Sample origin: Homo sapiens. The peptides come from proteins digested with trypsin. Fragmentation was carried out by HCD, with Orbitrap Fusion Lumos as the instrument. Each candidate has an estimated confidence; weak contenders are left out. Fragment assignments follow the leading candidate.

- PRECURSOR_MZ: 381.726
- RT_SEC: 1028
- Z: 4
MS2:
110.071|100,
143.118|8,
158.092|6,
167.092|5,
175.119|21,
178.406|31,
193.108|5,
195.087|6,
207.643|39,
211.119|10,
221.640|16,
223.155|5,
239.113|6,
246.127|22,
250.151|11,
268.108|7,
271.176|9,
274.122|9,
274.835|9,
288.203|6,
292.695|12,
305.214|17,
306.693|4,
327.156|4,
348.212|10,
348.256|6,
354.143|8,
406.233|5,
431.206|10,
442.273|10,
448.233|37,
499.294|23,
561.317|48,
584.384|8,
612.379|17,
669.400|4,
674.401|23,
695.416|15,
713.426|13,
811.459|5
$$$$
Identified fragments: 175.119 -> y1, 288.203 -> y2, 448.233 -> y3, 561.317 -> y4, 674.401 -> y5, 811.459 -> y6, 406.233 -> y6++, 442.273 -> b1, 221.640 -> b1++, 499.294 -> b2, 250.151 -> b2++, 612.379 -> b3, 306.693 -> b3++, 713.426 -> b4, 158.092 -> y1-NH3, 271.176 -> y2-NH3, 431.206 -> y3-NH3, 695.416 -> b4-H2O, 348.212 -> b4-H2O++, 584.384 -> a3, 211.119 -> int. TH-CO, 239.113 -> int. TH, 246.127 -> int. IC(+57.02)-CO, 274.122 -> int. IC(+57.02), 110.071 -> imm. H, 305.214 -> whole tag
Match: (+304.21)-HGITHIIC(+57.02)IR - high, 99%
Modifications: a TMTpro tag on the N-terminus and carbamidomethylation on C8; Matched intensity: 76%; Bonds covered: 9 of 9; Source protein: Serine/threonine/tyrosine-interacting protein (STYX, Q8WUJ0); Location: 55-64; Neutral mass: 1522.875 Da